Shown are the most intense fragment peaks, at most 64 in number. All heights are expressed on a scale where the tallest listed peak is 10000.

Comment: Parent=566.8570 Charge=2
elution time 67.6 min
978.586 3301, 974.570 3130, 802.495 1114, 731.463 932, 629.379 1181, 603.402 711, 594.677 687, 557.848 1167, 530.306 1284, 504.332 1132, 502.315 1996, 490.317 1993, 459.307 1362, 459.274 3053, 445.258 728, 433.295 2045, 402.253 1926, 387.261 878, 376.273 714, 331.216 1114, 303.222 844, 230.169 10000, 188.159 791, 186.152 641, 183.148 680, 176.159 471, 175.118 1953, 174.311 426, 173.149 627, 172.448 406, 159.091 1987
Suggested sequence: (+229.16)-TAGAVAGK(+229.16) (99%)
Modifications: a TMT 6/10/11-plex tag on the N-terminus and a TMT 6/10/11-plex tag on K8; Error: -2.0 ppm; Cleavages seen: 7 of 7; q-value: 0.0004; Protein match: 26S proteasome non-ATPase regulatory subunit 1 (Psmd1, O88761); Residues: 303-310; Neutral mass: 1131.699 Da
Fragment annotation:
* 230.17 = intact tag
* 459.27 = b3
* 433.30 = y2
* 502.32 = a4
* 402.25 = b2
* 530.31 = b4
* 629.38 = b5
* 557.85 = prec-H2O^2+
* 504.33 = y3
* 802.50 = y7
* 331.22 = b1
* 731.46 = y6
* 303.22 = a1
* 376.27 = y1
* 603.40 = y4

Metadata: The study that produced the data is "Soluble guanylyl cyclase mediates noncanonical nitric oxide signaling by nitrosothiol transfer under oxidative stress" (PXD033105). Species in the dataset: Mus musculus and Rattus norvegicus. Digestion was done with trypsin. Measurements were performed with Q Exactive HF as the instrument.